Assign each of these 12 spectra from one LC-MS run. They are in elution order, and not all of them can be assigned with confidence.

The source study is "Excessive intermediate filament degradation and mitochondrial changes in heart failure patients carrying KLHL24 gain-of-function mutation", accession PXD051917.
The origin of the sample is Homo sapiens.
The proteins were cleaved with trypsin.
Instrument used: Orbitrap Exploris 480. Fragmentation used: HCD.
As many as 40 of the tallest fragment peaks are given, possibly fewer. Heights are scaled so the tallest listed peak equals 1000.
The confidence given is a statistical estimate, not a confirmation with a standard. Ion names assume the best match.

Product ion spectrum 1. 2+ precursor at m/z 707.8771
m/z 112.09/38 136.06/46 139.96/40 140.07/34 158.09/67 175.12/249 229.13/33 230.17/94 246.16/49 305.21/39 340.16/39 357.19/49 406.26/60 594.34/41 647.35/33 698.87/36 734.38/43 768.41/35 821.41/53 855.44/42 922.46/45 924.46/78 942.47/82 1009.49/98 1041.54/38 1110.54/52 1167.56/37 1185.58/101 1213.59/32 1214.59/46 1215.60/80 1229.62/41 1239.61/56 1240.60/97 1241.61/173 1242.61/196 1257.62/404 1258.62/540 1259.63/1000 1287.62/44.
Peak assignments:
  112.09 immonium R-NH3
  158.09 y1-NH3
  175.12 y1
  229.13 y2-NH3
  246.16 y2
  305.21 whole tag
  357.19 y3-NH3
  406.26 b1
  594.34 b3
  647.35 y6
  698.87 parent-H2O++
  734.38 y7
  768.41 b5
  821.41 y8
  855.44 b6
  922.46 y9
  924.46 b7-H2O
  942.47 b7
  1009.49 y10
  1041.54 b8
Top hit: (tmtpro)-TSTSSSSVQAR
Confidence: confident
Elemental formula: C50[13C]7H100N16[15N]2O23 | Calculated monoisotopic mass: 1413.7384 Da | Intensity explained: 28% | Protein: Apoptotic chromatin condensation inducer in the nucleus (ACIN1, Q9UKV3) | Residues: 697-707 | Protein's organism: Homo sapiens | Order not shown by the fragments: none

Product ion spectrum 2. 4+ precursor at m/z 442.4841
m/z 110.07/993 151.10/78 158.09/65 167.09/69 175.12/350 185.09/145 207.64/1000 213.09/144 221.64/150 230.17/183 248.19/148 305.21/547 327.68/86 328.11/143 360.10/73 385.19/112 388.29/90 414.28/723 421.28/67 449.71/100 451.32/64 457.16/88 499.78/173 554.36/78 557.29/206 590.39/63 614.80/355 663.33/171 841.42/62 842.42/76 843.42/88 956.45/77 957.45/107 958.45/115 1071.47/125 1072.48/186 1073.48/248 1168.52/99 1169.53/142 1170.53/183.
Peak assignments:
  110.07 immonium H
  158.09 y1-NH3
  175.12 y1
  185.09 int PD-CO
  213.09 int PD
  221.64 b1++
  305.21 whole tag
  327.68 b3++
  328.11 int PDD
  360.10 int DDE
  385.19 b4++
  414.28 a1
  449.71 b5++
  457.16 int PDDE
  499.78 y5++
  557.29 y6++
  590.39 y2-NH3
  614.80 y7++
  663.33 y8++
Top hit: (tmtpro)-HPDDEMMK(tmtpro)R
Confidence: confident
Elemental formula: C62[13C]14H125N17[15N]4O22S2 | Calculated monoisotopic mass: 1765.9101 Da | Intensity explained: 59% | Protein: Cartilage-associated protein (CRTAP, O75718) | Residues: 175-183 | Protein's organism: Homo sapiens | Order not shown by the fragments: M6-K8

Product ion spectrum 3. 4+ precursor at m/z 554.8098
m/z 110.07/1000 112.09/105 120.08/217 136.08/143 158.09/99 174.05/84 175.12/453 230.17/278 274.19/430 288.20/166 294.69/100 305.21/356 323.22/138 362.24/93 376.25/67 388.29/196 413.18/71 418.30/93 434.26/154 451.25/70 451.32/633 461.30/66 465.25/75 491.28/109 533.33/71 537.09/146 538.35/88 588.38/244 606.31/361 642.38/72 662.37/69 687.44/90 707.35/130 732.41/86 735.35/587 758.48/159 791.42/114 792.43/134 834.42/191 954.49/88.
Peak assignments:
  110.07 immonium H
  294.69 y2++
  305.21 whole tag
  362.24 b1
  413.18 int TSSH
  451.32 y1
  491.28 b2
  588.38 y2
  606.31 b3
  642.38 y9++
  687.44 y3
  707.35 a4
  735.35 b4
  758.48 y4
  834.42 b5
Top hit: (tmtpro)-GEDEVVTSSHLAVHK(tmtpro)
Confidence: confident
Elemental formula: C84[13C]14H160N22[15N]4O31 | Calculated monoisotopic mass: 2215.2094 Da | Intensity explained: 54% | Protein: Titin (TTN, Q8WZ42) | Residues: 19862-19876 | Protein's organism: Homo sapiens | Order not shown by the fragments: T7-L11

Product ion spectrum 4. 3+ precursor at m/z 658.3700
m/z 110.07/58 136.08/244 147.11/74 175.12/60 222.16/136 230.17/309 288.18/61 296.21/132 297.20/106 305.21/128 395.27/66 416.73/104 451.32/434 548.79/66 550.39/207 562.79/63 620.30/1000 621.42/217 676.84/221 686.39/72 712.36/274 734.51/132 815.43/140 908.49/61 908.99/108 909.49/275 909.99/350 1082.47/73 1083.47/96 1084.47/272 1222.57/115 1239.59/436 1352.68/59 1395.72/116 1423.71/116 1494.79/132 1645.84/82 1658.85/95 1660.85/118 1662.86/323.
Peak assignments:
  136.08 immonium Y
  288.18 b2++
  305.21 whole tag
  416.73 b4++
  451.32 y1
  550.39 y2
  562.79 b6++
  620.30 b7++
  621.42 y3
  676.84 b8++
  686.39 b3-NH3
  712.36 b9++
  734.51 y4
  815.43 b4-NH3
  1222.57 b7-NH3
  1239.59 b7
  1352.68 b8
  1395.72 a9
  1423.71 b9
Top hit: (tmtpro)-NRQEYEDIAVK(tmtpro)
Confidence: confident
Elemental formula: C74[13C]14H143N19[15N]4O27 | Calculated monoisotopic mass: 1972.0875 Da | Intensity explained: 58% | Protein: UDP-N-acetylglucosamine--peptide N-acetylglucosaminyltransferase 110 kDa subunit (OGT, O15294) | Residues: 972-982 | Protein's organism: Homo sapiens | Order not shown by the fragments: N1-R2, Q3-E4, Y5-E6

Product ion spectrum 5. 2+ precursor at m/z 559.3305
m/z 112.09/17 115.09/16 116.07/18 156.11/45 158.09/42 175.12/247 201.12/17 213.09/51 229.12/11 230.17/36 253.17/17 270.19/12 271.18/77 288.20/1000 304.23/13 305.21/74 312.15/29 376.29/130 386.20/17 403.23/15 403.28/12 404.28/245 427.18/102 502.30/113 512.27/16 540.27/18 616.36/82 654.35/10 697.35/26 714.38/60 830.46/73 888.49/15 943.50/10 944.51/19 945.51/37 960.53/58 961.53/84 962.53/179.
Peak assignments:
  112.09 immonium R-NH3
  158.09 y1-NH3
  175.12 y1
  201.12 int DI-CO
  213.09 int PD
  229.12 int DI
  270.19 y2-H2O
  271.18 y2-NH3
  288.20 y2
  305.21 whole tag
  312.15 int PDV
  376.29 a1
  386.20 y3-NH3
  403.23 y3
  404.28 b1
  427.18 int PDVD
  502.30 y4
  540.27 int PDVDI
  616.36 b3
  697.35 y6-NH3
  714.38 y6
  830.46 b5
Top hit: (tmtpro)-VPDVDIR
Confidence: confident
Elemental formula: C43[13C]7H85N11[15N]2O15 | Calculated monoisotopic mass: 1116.6464 Da | Intensity explained: 81% | Protein: Neuroblast differentiation-associated protein AHNAK (AHNAK, Q09666) | Protein's organism: Homo sapiens | Order not shown by the fragments: P2-D3

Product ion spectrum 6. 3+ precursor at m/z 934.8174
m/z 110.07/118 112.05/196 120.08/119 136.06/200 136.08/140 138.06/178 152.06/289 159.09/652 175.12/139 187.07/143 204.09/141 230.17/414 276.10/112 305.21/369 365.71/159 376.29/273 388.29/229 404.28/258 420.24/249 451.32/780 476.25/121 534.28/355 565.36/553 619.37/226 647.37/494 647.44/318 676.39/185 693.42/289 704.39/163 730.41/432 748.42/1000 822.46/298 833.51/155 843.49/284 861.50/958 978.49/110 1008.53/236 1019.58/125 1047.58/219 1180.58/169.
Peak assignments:
  136.08 immonium Y
  305.21 whole tag
  376.29 a1
  404.28 b1
  451.32 y1
  647.44 y3
  978.49 b6
  1180.58 b8-H2O
Top hit: (tmtpro)-VMAENEYGIGEPTETTEPVK(tmtpro)
Confidence: tentative
Likely also present: (tmtpro)-DNLTLWTSDM(ox)QGDGEEQNK(tmtpro), 3+, precursor 935.79. Ions: b2 534.28, y2 565.36, b3 647.37, y3 693.42, b4 748.42, y4 822.46, b5 861.50, y6 1008.53, b6 1047.58

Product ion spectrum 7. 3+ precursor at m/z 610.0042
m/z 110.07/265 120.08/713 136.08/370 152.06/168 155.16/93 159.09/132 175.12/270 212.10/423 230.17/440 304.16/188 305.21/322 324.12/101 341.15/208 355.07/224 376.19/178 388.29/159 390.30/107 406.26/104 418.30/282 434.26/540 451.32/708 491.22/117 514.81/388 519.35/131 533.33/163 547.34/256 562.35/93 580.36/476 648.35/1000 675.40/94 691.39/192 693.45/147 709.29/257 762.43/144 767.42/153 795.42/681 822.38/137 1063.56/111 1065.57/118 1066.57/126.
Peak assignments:
  120.08 immonium F
  212.10 int PN
  305.21 whole tag
  341.15 int PNE
  390.30 a1
  418.30 b1
  451.32 y1
  533.33 b2
  562.35 y2-H2O
  580.36 y2
  648.35 b3
  693.45 y3
  767.42 a4
  795.42 b4
Top hit: (tmtpro)-IDDFPNELEK(tmtpro)
Confidence: confident
Elemental formula: C70[13C]14H132N14[15N]4O26 | Calculated monoisotopic mass: 1826.9911 Da | Intensity explained: 51% | Protein: Lymphoid-specific helicase (HELLS, Q9NRZ9) | Residues: 521-530 | Protein's organism: Homo sapiens | Order not shown by the fragments: P5-E7

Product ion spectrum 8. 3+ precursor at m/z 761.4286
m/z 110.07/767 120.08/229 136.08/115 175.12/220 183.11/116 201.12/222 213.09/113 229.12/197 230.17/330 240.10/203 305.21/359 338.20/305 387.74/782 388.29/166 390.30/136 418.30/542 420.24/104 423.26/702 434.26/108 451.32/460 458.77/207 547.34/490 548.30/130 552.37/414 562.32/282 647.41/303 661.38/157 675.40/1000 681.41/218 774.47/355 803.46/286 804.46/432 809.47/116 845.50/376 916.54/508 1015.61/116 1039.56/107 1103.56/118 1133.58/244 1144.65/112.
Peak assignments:
  305.21 whole tag
  434.26 b1
  451.32 y1
  552.37 y2
  562.32 b2
  647.41 a3
  675.40 b3
  681.41 y3
  774.47 b4
  809.47 y4
  845.50 b5
  916.54 b6
  1015.61 b7
  1039.56 y6
  1144.65 b8
Top hit: (tmtpro)-EQLVAAVEVTEQETK(tmtpro)
Confidence: confident
Elemental formula: C87[13C]14H170N20[15N]4O34 | Calculated monoisotopic mass: 2281.2662 Da | Intensity explained: 40% | Protein: Isoform 3 of Obscurin (OBSCN, Q5VST9-3) | Residues: 6213-6227 | Protein's organism: Homo sapiens | Order not shown by the fragments: T10-E11

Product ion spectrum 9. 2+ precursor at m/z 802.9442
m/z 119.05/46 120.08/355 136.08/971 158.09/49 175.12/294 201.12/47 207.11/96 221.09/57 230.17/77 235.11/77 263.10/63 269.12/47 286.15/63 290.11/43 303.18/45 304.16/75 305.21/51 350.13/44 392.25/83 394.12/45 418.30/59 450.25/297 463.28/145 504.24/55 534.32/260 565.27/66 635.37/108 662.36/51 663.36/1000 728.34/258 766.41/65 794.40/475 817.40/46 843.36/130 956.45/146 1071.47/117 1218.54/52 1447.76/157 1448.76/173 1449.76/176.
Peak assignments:
  158.09 y1-NH3
  175.12 y1
  286.15 y2-H2O
  304.16 y2
  305.21 whole tag
  418.30 b1
  504.24 y4
  817.40 y7
Top hit: (tmtpro)-LLQEALEAEER
Confidence: fairly confident
Elemental formula: C63[13C]7H118N16[15N]2O24 | Calculated monoisotopic mass: 1603.8742 Da | Intensity explained: 11% | Protein: PDZ and LIM domain protein 2 (PDLIM2, Q96JY6) | Residues: 244-254 | Protein's organism: Homo sapiens | Order not shown by the fragments: L2-E4, A5-E7, A8-E9
Likely also present: (tmtpro)-SAAEMYGSSFDLDYDFQR, 3+, precursor 802.70. Ions: y2 303.18, y3 450.25, b2 463.28, b3 534.32, y4 565.27, b4 663.36, y5 728.34, b5 794.40, y6 843.36, y7 956.45, y8 1071.47, y9 1218.54

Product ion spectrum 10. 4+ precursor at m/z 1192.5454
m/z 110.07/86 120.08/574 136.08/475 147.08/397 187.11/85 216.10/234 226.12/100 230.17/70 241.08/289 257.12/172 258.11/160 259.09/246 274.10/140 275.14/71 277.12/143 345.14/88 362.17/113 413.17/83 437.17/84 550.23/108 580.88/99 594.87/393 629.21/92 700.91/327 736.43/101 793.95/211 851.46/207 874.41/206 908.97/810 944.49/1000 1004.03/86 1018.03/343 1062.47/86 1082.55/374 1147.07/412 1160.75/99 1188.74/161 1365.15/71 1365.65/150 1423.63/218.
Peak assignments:
  110.07 immonium H
  120.08 immonium F
  136.08 immonium Y
  147.08 y1
  187.11 int VS
  216.10 int SQ
  226.12 int PQ
  241.08 int EE-H2O
  257.12 y2-H2O
  258.11 y2-NH3
  259.09 int EE
  274.10 int SAD
  275.14 y2
  277.12 int FE
  345.14 y3-NH3
  362.17 y3
  413.17 int PEAD
  437.17 int YSAD
  550.23 int PEADH
  594.87 b8++
  629.21 int PDADDD
  700.91 b10++
  736.43 b11++
  793.95 b12++
  851.46 b13++
  874.41 y8
  908.97 b14++
  944.49 b15++
  1018.03 b16++
  1082.55 b17++
  1147.07 b18++
  1160.75 a8
  1188.74 b8
  1365.15 b22++
  1365.65 b22++ isotope
  1423.63 y13
Top hit: (tmtpro)-SFRPLLGLPDADDDAFEEYSADVEEEEPEADHPQMGVSQQ
Confidence: fairly confident
Elemental formula: C199[13C]7H305N49[15N]2O77S | Calculated monoisotopic mass: 4766.1415 Da | Intensity explained: 96% | Protein: Maturin (MTURN, Q8N3F0) | Residues: 92-131 | Protein's organism: Homo sapiens | Order not shown by the fragments: S1-L8, P9-D10, Y19-D22, V23-E27, P28-H32, P33-V37

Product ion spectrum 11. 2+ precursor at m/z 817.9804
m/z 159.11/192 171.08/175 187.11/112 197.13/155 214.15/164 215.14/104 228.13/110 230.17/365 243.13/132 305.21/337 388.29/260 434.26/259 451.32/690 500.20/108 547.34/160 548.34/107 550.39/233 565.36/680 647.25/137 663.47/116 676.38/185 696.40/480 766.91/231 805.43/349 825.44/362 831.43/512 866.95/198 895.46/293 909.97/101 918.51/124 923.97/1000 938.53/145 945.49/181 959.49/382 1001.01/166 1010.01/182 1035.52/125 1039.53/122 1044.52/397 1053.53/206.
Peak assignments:
  187.11 a2
  305.21 whole tag
  451.32 y1
  500.20 b5-H2O
  550.39 y2
  647.25 b6
  663.47 y3
Top hit: (ac)-ATSSEEVLLIVK(tmtpro)
Confidence: fairly confident
Elemental formula: C67[13C]7H128N14[15N]2O24 | Calculated monoisotopic mass: 1633.9463 Da | Intensity explained: 17% | Protein: General transcription factor IIH subunit 1 (GTF2H1, P32780) | Residues: 2-13 | Protein's organism: Homo sapiens | Order not shown by the fragments: A1-E6, V7-L9
Likely also present: (tmtpro)-ELEEISERLEEAGGATSVQIEMNK(tmtpro), 4+, precursor 818.43. Ions: b2 547.34, y2 565.36, b3 676.38, y3 696.40, b4 805.43, y4 825.44, b5 918.51, y5 938.53

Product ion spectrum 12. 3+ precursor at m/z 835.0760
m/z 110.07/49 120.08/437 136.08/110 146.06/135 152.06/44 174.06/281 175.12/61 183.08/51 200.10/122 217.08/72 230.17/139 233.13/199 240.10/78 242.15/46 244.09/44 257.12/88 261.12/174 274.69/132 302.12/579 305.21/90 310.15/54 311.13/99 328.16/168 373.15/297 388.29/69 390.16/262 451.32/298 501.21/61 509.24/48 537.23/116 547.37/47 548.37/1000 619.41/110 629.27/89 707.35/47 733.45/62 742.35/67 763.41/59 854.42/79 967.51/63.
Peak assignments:
  120.08 immonium F
  136.08 immonium Y
  146.06 a1
  174.06 b1
  200.10 int QA
  217.08 int SE
  233.13 int PY-CO
  242.15 int QL
  244.09 int EN
  257.12 int QQ
  261.12 int PY
  274.69 y2++
  302.12 b2
  305.21 whole tag
  328.16 int QAQ
  373.15 b3
  390.16 int PYE
  451.32 y1
  501.21 b4
  537.23 int PYEF
  548.37 y2
  619.41 y3
  629.27 b5
  733.45 y4
  742.35 b6
Top hit: (ac)-MQAQQLPYEFFSEENAPK(tmtpro)
Confidence: confident
Elemental formula: C107[13C]7H168N24[15N]2O35S | Calculated monoisotopic mass: 2502.2062 Da | Intensity explained: 84% | Protein: Son of sevenless homolog 1 (SOS1, Q07889) | Residues: 1-18 | Protein's organism: Homo sapiens | Order not shown by the fragments: P7-E14